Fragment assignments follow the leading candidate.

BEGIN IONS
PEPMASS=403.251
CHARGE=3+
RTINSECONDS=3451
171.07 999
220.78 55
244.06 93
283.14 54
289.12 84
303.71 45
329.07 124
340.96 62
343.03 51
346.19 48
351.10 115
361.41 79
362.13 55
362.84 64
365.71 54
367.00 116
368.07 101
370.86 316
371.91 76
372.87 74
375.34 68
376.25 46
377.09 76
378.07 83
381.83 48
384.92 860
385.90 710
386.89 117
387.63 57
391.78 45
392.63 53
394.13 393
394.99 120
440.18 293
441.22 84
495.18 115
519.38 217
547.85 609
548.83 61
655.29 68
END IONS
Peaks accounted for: 244.06 = y2 +PK, 343.03 = y3 +V, 440.18 = y4 +P, 519.38 = y9^2, 547.85 = y10^2 +G, 171.07 = b2 +LG, 655.29 = b6, 384.92 = b7^2 +L, 441.22 = y4+i
Rank 1: LGLENKLPVPK (high)
Calculated monoisotopic mass: 1206.7336 Da; Cleavages seen: 6 of 10; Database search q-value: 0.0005; Precursor neutral mass: 1206.731 Da

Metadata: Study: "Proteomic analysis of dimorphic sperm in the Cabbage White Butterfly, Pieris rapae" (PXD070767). Sampled organism(s): Pieris rapae rapae. Conditions of this sample: health: wild-caught adult male. The proteins had been digested by trypsin. MS/MS on Orbitrap Fusion Lumos, fragmentation by CID. MS2 resolution: low (0.5 m/z tolerance).